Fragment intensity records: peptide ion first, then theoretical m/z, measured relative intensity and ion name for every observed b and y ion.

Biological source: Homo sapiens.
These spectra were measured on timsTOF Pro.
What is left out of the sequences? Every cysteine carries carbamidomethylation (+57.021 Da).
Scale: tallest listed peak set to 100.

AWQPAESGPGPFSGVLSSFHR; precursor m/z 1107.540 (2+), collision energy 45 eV
1) 258.124, 100.0 <b2>
2) 312.178, 48.7 <y2>
3) 386.182, 49.6 <b3>
4) 459.246, 20.2 <y3>
5) 546.278, 47.9 <y4>
6) 554.272, 36.1 <b5>
7) 633.310, 57.1 <y5>
8) 683.315, 66.4 <b6>
9) 746.394, 39.5 <y6>
10) 770.347, 21.0 <b7>
11) 827.368, 46.2 <b8>
12) 902.484, 45.4 <y8>
13) 989.516, 32.8 <y9>
14) 1078.495, 26.0 <b11>
15) 1136.585, 21.0 <y10>
16) 1233.637, 34.4 <y11>
17) 1290.659, 31.1 <y12>
18) 1387.712, 19.3 <y13>
19) 1444.733, 10.1 <y14>
20) 1531.765, 18.5 <y15>
21) 1668.802, 48.7 <b17>

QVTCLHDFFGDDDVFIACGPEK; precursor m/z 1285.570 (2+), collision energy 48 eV
1) 373.208, 91.3 <y3>
2) 590.260, 100.0 <y5>
3) 661.297, 41.7 <y6>
4) 774.381, 64.1 <y7>
5) 854.383, 20.4 <b7>
6) 921.450, 45.6 <y8>
7) 1001.451, 62.2 <b8>
8) 1148.519, 20.4 <b9>
9) 1250.572, 43.7 <y11>
10) 1320.568, 35.0 <b11>

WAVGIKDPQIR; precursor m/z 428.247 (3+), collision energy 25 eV
1) 258.124, 33.0 <b2>
2) 288.203, 20.7 <y2>
3) 378.722, 31.0 <y6 2+>
4) 416.262, 22.2 <y3>
5) 463.775, 52.7 <y8 2+>
6) 513.309, 100.0 <y9 2+>
7) 513.314, 94.6 <y4>
8) 548.827, 25.1 <y10 2+>
9) 628.341, 47.8 <y5>
10) 756.436, 38.4 <y6>
11) 869.520, 18.2 <y7>
12) 926.542, 30.1 <y8>

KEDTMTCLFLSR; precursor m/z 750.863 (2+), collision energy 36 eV
1) 258.145, 54.9 <b2>
2) 262.151, 57.4 <y2>
3) 373.172, 59.8 <b3>
4) 375.235, 51.7 <y3>
5) 474.219, 36.9 <b4>
6) 522.303, 65.6 <y4>
7) 605.260, 27.9 <b5>
8) 635.388, 57.4 <y5>
9) 706.308, 66.4 <b6>
10) 795.418, 38.5 <y6>
11) 866.338, 13.1 <b7>
12) 896.466, 100.0 <y7>
13) 979.422, 47.5 <b8>
14) 1027.506, 46.7 <y8>
15) 1126.491, 9.0 <b9>
16) 1128.554, 10.7 <y9>
17) 1243.581, 25.4 <y10>
18) 1372.624, 40.2 <y11>

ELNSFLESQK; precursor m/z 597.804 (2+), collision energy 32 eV
1) 243.134, 59.5 <b2>
2) 362.203, 33.1 <y3>
3) 491.246, 51.2 <y4>
4) 604.330, 33.9 <y5>
5) 751.398, 47.9 <y6>
6) 838.430, 100.0 <y7>
7) 952.473, 45.5 <y8>

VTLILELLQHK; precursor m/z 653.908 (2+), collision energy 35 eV
1) 201.123, 19.9 <b2>
2) 284.172, 31.0 <y2>
3) 314.207, 25.2 <b3>
4) 412.230, 39.5 <y3>
5) 427.292, 22.3 <b4>
6) 525.314, 65.2 <y4>
7) 540.376, 14.3 <b5>
8) 638.398, 41.1 <y5>
9) 669.418, 18.6 <b6>
10) 767.441, 75.3 <y6>
11) 782.502, 15.4 <b7>
12) 880.525, 100.0 <y7>
13) 895.586, 11.4 <b8>
14) 993.609, 45.4 <y8>
15) 1106.693, 15.1 <y9>
16) 1207.741, 8.0 <y10>

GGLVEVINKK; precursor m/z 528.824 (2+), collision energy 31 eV
1) 228.134, 15.7 <b3>
2) 275.208, 20.4 <y2>
3) 327.203, 21.0 <b4>
4) 389.251, 48.6 <y3>
5) 456.245, 14.4 <b5>
6) 502.335, 24.1 <y4>
7) 555.314, 17.9 <b6>
8) 601.403, 33.9 <y5>
9) 730.446, 100.0 <y6>
10) 829.514, 30.1 <y7>

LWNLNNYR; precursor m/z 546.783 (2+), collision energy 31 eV
1) 300.171, 29.2 <b2>
2) 338.182, 86.4 <y2>
3) 414.214, 83.0 <b3>
4) 452.225, 40.8 <y3>
5) 566.268, 42.2 <y4>
6) 641.341, 34.0 <b5>
7) 679.352, 76.2 <y5>
8) 793.395, 100.0 <y6>
9) 918.447, 18.4 <b7>
10) 979.474, 9.5 <y7>

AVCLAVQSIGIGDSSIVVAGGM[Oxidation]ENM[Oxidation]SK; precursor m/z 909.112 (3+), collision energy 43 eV
1) 331.143, 45.5 <b3>
2) 443.176, 67.7 <y8 2+>
3) 444.228, 32.3 <b4>
4) 495.223, 55.6 <y4>
5) 515.265, 57.6 <b5>
6) 577.763, 97.0 <y11 2+>
7) 614.333, 10.1 <b6>
8) 624.266, 74.8 <y5>
9) 634.305, 74.8 <y12 2+>
10) 742.392, 11.1 <b7>
11) 771.301, 24.2 <y6>
12) 828.323, 27.3 <y7>
13) 829.424, 33.3 <b8>
14) 885.344, 100.0 <y8>
15) 948.956, 55.6 <y19 2+>
16) 956.381, 45.5 <y9>
17) 999.529, 47.5 <b10>
18) 1055.450, 46.5 <y10>
19) 1056.501, 35.4 <y21 2+>
20) 1112.613, 50.5 <b11>
21) 1154.518, 53.5 <y11>
22) 1267.602, 29.3 <y12>
23) 1354.634, 10.1 <y13>

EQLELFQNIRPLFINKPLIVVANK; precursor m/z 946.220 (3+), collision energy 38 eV
1) 258.108, 66.7 <b2>
2) 261.156, 68.7 <y2>
3) 332.193, 47.5 <y3>
4) 371.193, 67.7 <b3>
5) 431.261, 100.0 <y4>
6) 500.235, 37.4 <b4>
7) 530.330, 50.5 <y5>
8) 548.348, 77.8 <y10 2+>
9) 604.890, 49.5 <y11 2+>
10) 613.319, 78.8 <b5>
11) 636.341, 20.2 <b10 2+>
12) 643.414, 63.6 <y6>
13) 678.424, 50.5 <y12 2+>
14) 760.388, 13.1 <b6>
15) 783.492, 40.4 <y14 2+>
16) 814.943, 49.5 <b13 2+>
17) 853.551, 48.5 <y8>
18) 861.543, 47.5 <y15 2+>
19) 888.446, 90.9 <b7>
20) 918.085, 63.6 <y16 2+>
21) 928.507, 29.3 <b15 2+>
22) 975.107, 28.3 <y17 2+>
23) 981.646, 22.2 <y9>
24) 992.554, 42.4 <b16 2+>
25) 1002.489, 22.2 <b8>
26) 1039.136, 60.6 <y18 2+>
27) 1095.688, 35.4 <y10>
28) 1112.670, 29.3 <y19 2+>
29) 1115.573, 28.3 <b9>
30) 1169.212, 32.3 <y20 2+>
31) 1203.699, 39.4 <b20 2+>
32) 1233.733, 13.1 <y21 2+>
33) 1253.233, 70.7 <b21 2+>
34) 1271.674, 35.4 <b10>
35) 1288.752, 26.3 <b22 2+>
36) 1290.275, 23.2 <y22 2+>

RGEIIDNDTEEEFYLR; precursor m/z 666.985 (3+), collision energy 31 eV
1) 288.203, 49.6 <y2>
2) 343.172, 48.7 <b3>
3) 451.266, 87.8 <y3>
4) 456.257, 58.3 <b4>
5) 457.222, 57.4 <b8 2+>
6) 493.235, 100.0 <y7 2+>
7) 507.746, 52.2 <b9 2+>
8) 569.341, 80.0 <b5>
9) 598.335, 45.2 <y4>
10) 636.789, 19.1 <b11 2+>
11) 684.367, 91.3 <b6>
12) 701.310, 34.8 <b12 2+>
13) 727.377, 83.5 <y5>
14) 798.410, 58.3 <b7>
15) 856.420, 87.8 <y6>
16) 913.437, 34.8 <b8>
17) 985.463, 17.4 <y7>
18) 1014.485, 56.5 <b9>
19) 1086.510, 85.2 <y8>
20) 1143.528, 52.2 <b10>
21) 1201.537, 47.8 <y9>
22) 1272.570, 36.5 <b11>

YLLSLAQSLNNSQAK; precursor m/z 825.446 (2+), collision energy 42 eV
1) 277.155, 100.0 <b2>
2) 346.208, 61.3 <y3>
3) 390.239, 35.8 <b3>
4) 433.241, 71.7 <y4>
5) 477.271, 52.8 <b4>
6) 547.283, 57.6 <y5>
7) 590.355, 26.4 <b5>
8) 661.326, 50.0 <y6>
9) 661.392, 53.8 <b6>
10) 774.410, 22.6 <y7>
11) 789.451, 28.3 <b7>
12) 861.442, 35.8 <y8>
13) 876.483, 45.3 <b8>
14) 989.501, 50.0 <y9>
15) 1060.538, 60.4 <y10>
16) 1103.609, 51.9 <b10>
17) 1173.622, 38.7 <y11>
18) 1260.654, 21.7 <y12>
19) 1373.738, 34.9 <y13>